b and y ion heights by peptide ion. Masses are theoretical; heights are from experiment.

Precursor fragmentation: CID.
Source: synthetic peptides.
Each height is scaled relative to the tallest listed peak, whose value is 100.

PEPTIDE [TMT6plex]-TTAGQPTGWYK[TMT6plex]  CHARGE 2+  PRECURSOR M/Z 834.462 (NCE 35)
331.218;8(b1)  376.276;19(y1)  432.266;10(b2)  490.774;1(y6++)  503.303;13(b3)
539.339;21(y2)  560.324;14(b4)  669.356;4(y10++)  688.383;77(b5)  725.418;7(y3)
782.440;17(y4)  785.435;1(b6)  883.488;5(y5)  886.483;7(b7)  943.505;6(b8)
980.540;100(y6)  1108.599;3(y7)  1129.584;11(b9)  1165.620;22(y8)  1236.657;10(y9)
1292.647;11(b10)  1337.705;12(y10)

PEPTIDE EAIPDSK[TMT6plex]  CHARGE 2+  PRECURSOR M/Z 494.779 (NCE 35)
201.087;13(b2)  314.171;18(b3)  338.197;100(y4++)  376.276;6(y1)  394.739;11(y5++)
430.258;1(y6++)  463.308;9(y2)  578.335;3(y3)  613.283;2(b6)  675.387;86(y4)

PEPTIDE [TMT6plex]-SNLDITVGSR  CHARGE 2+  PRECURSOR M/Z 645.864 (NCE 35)
317.202;4(b1)  319.172;2(y3)  418.241;3(y4)  431.245;6(b2)  519.289;5(y5)
544.329;8(b3)  632.373;100(y6)  659.356;97(b4)  747.400;8(y7)  772.440;11(b5)
860.484;5(y8)  873.488;14(b6)  972.556;10(b7)  974.527;8(y9)  1029.578;5(b8)
1116.610;6(b9)

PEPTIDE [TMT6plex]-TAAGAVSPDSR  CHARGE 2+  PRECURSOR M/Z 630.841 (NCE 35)
262.151;69(y2)  331.218;6(b1)  402.255;7(b2)  473.292;10(b3)  474.231;5(y4)
530.314;7(b4)  561.263;7(y5)  601.351;16(b5)  660.331;3(y6)  700.419;20(b6)
731.368;3(y7)  787.451;22(b7)  788.390;17(y8)  859.427;9(y9)  930.464;9(y10)
999.531;100(b9)  1086.563;3(b10)

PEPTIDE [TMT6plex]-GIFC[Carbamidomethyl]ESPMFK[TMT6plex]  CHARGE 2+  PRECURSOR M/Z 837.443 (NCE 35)
287.192;19(b1)  376.276;42(y1)  400.276;41(b2)  523.344;33(y2)  547.344;32(b3)
564.275;6(y7++)  654.385;10(y3)  707.375;38(b4)  751.437;100(y4)  923.449;65(b6)
967.512;19(y6)  1020.502;1(b7)  1127.543;39(y7)  1151.543;22(b8)  1274.611;64(y8)
1298.611;30(b9)  1387.695;9(y9)

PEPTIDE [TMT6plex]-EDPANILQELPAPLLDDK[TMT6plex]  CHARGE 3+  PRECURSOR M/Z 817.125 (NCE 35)
359.213;1(b1)  376.276;3(y1)  416.753;2(y5++)  465.279;9(y6++)  474.240;2(b2)
491.303;10(y2)  549.324;29(y8++)  606.330;8(y3)  642.330;2(b4)  670.387;7(y10++)
719.414;3(y4)  734.416;3(y11++)  756.373;7(b5)  790.958;2(y12++)  869.457;16(b6)
929.551;20(y6)  982.541;15(b7)  1000.588;2(y7)  1097.640;100(y8)  1110.599;2(b8)
1210.724;2(y9)  1239.642;3(b9)  1339.767;2(y10)  1352.726;15(b10)  1520.816;2(b12)

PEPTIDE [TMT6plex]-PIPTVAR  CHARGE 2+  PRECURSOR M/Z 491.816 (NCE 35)
175.119;48(y1)  246.156;3(y2)  327.223;3(b1)  345.224;5(y3)  440.307;100(b2)
446.272;5(y4)  537.360;2(b3)  543.325;98(y5)  638.407;37(b4)  656.409;13(y6)
737.476;73(b5)  808.513;90(b6)

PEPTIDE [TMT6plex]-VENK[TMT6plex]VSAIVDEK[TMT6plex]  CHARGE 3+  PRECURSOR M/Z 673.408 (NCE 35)
329.239;7(b1)  376.276;16(y1)  458.281;11(b2)  465.295;28(b4++)  505.318;75(y2)
514.829;27(b5++)  558.345;38(b6++)  572.324;3(b3)  593.863;57(b7++)  620.345;36(y3)
650.405;4(b8++)  699.940;30(b9++)  719.414;37(y4)  757.453;100(b10++)  780.972;16(y10++)
821.974;14(b11++)  832.498;18(y5)  845.493;2(y11++)  903.535;11(y6)  990.567;19(y7)
1028.651;2(b5)  1089.635;5(y8)  1115.682;1(b6)  1186.720;2(b7)  1299.804;2(b8)
1398.872;1(b9)  1513.899;2(b10)

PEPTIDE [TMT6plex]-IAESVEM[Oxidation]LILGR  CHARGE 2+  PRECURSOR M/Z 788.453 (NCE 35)
343.254;50(b1)  543.334;50(b3)  858.477;50(b6)  1233.651;100(y11)

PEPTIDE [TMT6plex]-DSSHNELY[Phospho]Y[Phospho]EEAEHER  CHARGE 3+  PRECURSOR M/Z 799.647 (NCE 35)
304.162;9(y2)  328.664;14(b4++)  345.197;26(b1)  385.685;42(b5++)  432.229;11(b2)
441.220;56(y3)  450.196;100(y7++)  506.749;58(b7++)  519.261;23(b3)  570.263;42(y4)
571.711;19(y8++)  628.263;87(b8++)  641.300;73(y5)  656.320;51(b4)  693.226;12(y9++)
749.768;99(y10++)  770.343;92(y6)  814.289;38(y11++)  871.311;33(y12++)  878.821;63(b11++)
899.385;48(y7)  914.339;25(b12++)  939.840;14(y13++)  978.861;21(b13++)  983.356;6(y14++)
1012.490;17(b7)  1026.872;26(y15++)  1047.390;18(b14++)  1111.911;21(b15++)  1142.415;35(y8)
1255.519;9(b8)  1385.445;27(y9)  1498.549;14(b9)  1627.571;2(y11)